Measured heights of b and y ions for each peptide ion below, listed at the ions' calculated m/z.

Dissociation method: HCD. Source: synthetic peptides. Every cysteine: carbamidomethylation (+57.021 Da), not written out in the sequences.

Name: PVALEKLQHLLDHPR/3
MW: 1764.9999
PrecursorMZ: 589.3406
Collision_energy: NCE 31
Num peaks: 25
175.119 70 y1
197.128 270 b2
268.166 160 b3
272.172 90 y2
381.250 30 b4
409.231 370 y3
444.246 50 y7(2+)
508.275 10 y8(2+)
508.798 40 b9(2+)
510.292 20 b5
524.258 60 y4
564.817 40 y9(2+)
565.340 70 b10(2+)
621.882 20 b11(2+)
628.865 120 y10(2+)
637.342 210 y5
679.396 60 b12(2+)
693.386 160 y11(2+)
749.928 200 y12(2+)
750.426 290 y6
785.447 999 y13(2+)
834.981 240 y14(2+)
887.485 110 y7
1015.543 70 y8
1128.627 50 y9

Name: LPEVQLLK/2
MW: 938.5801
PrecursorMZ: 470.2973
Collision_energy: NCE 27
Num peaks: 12
147.113 50 y1
211.144 40 b2
260.197 20 y2
340.187 10 b3
373.281 10 y3
413.755 999 y7(2+)
501.340 20 y4
567.314 30 b5
600.408 60 y5
680.398 40 b6
729.451 130 y6
826.503 150 y7

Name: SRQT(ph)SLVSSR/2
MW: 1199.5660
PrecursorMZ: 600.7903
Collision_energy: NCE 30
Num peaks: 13
175.119 120 y1
244.140 160 b2
262.151 90 y2
349.183 280 y3
372.199 90 b3
448.251 190 y4
553.213 210 b4
648.367 999 y6
753.329 140 b6
829.382 40 y7
852.398 230 b7
939.430 30 b8
957.440 40 y8

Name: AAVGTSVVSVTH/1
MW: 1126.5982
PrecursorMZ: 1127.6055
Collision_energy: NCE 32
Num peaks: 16
156.077 739 y1
242.150 80 b3
257.124 789 y2
299.171 110 b4
356.193 260 y3
400.219 170 b5
443.225 999 y4
487.251 290 b6
542.293 569 y5
586.320 470 b7
641.362 120 y6
685.388 190 b8
728.394 130 y7
772.420 120 b9
886.463 180 y9
985.531 110 y10

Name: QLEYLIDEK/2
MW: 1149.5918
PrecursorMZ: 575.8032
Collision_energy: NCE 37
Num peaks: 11
147.113 482 y1
242.150 188 b2
276.155 999 y2
371.193 94 b3
391.182 987 y3
504.266 588 y4
534.256 24 b4
617.350 400 y5
780.414 235 y6
909.456 153 y7
1022.540 24 y8

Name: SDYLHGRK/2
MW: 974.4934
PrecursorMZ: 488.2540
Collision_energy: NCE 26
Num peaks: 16
147.113 50 y1
203.066 90 b2
249.151 160 y4(2+)
303.214 10 y2
305.693 120 y5(2+)
360.235 400 y3
366.130 509 b3
387.224 999 y6(2+)
415.201 100 b7(2+)
444.738 130 y7(2+)
497.294 909 y4
610.378 300 y5
616.273 90 b5
673.294 10 b6
773.442 120 y6
829.395 50 b7

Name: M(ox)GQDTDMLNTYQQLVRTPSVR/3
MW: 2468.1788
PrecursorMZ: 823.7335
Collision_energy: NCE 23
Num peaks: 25
175.119 40 y1
205.064 170 b2
333.123 320 b3
358.214 30 y6(2+)
448.150 230 b4
458.272 20 y4
464.290 20 y8(2+)
528.320 40 y9(2+)
549.197 80 b5
559.320 20 y5
592.349 70 y10(2+)
664.224 90 b6
673.881 90 y11(2+)
724.404 180 y12(2+)
781.426 649 y13(2+)
795.265 50 b7
837.968 549 y14(2+)
903.488 420 y15(2+)
908.349 40 b8
961.002 599 y16(2+)
1011.525 549 y17(2+)
1022.392 20 b9
1069.039 999 y18(2+)
1133.068 170 y19(2+)
1161.579 200 y20(2+)

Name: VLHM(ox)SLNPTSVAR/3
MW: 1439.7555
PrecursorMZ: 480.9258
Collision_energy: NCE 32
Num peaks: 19
175.119 160 y1
213.160 30 b2
246.156 150 y2
249.131 10 b4(2+)
292.647 30 b5(2+)
315.682 529 y6(2+)
345.224 150 y3
349.189 10 b6(2+)
350.219 230 b3
406.210 60 b7(2+)
432.257 959 y4
454.737 20 b8(2+)
497.254 120 b4
533.304 569 y5
584.286 310 b5
630.357 999 y6
697.370 180 b6
744.400 140 y7
811.413 250 b7

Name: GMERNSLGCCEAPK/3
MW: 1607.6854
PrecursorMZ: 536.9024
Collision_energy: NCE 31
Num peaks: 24
147.113 60 y1
189.069 70 b2
244.166 410 y2
302.642 30 y5(2+)
315.203 140 y3
338.148 90 b6(2+)
382.657 100 y6(2+)
394.690 10 b7(2+)
411.168 50 y7(2+)
423.200 10 b8(2+)
444.245 70 y4
467.710 20 y8(2+)
474.213 30 b4
588.256 70 b5
604.276 310 y5
646.298 70 y11(2+)
675.288 430 b6
710.819 430 y12(2+)
764.307 190 y6
788.372 160 b7
821.328 999 y7
845.393 110 b8
934.412 40 y8
1005.424 20 b9

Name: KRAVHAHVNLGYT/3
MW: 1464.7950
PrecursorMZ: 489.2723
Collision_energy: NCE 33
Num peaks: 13
120.066 829 y1
283.129 130 y2
296.688 30 b5(2+)
400.736 310 b7(2+)
450.270 220 b8(2+)
455.309 20 b4
507.291 669 b9(2+)
563.833 220 b10(2+)
592.344 999 b11(2+)
663.405 100 b6
669.357 30 y12(2+)
673.876 150 b12(2+)
800.464 50 b7

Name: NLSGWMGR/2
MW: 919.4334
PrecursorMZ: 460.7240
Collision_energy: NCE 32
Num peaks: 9
175.119 80 y1
228.134 140 b2
232.140 50 y2
315.166 20 b3
363.181 80 y3
549.260 60 y4
606.282 280 y5
693.314 999 y6
806.398 30 y7

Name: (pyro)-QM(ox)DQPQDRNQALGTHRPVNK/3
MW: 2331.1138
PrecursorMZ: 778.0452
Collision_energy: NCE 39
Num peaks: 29
147.113 100 y1
259.075 999 b2
261.156 180 y2
360.224 30 y3
374.102 440 b3
375.722 60 y6(2+)
426.246 30 y7(2+)
454.757 70 y8(2+)
457.277 250 y4
502.160 130 b4
511.299 50 y9(2+)
546.817 20 y10(2+)
613.378 110 y5
620.754 60 b10(2+)
745.919 210 y13(2+)
750.437 150 y6
803.432 140 y14(2+)
851.485 120 y7
867.461 110 y15(2+)
908.506 659 y8
915.988 769 y16(2+)
980.017 40 y17(2+)
1021.590 300 y9
1037.531 60 y18(2+)
1092.627 160 y10
1112.443 20 b9
1240.501 30 b10
1311.538 30 b11
1334.729 40 y12

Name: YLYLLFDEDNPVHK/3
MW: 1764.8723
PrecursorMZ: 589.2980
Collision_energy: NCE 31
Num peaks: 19
147.113 140 y1
277.155 999 b2
284.172 180 y2
440.218 140 b3
477.220 30 y8(2+)
480.293 230 y4
550.754 160 y9(2+)
553.302 50 b4
594.336 140 y5
607.296 180 y10(2+)
663.838 60 y11(2+)
709.363 130 y6
745.370 60 y12(2+)
801.912 10 y13(2+)
838.405 190 y7
953.432 380 y8
1100.501 430 y9
1213.585 210 y10
1326.669 10 y11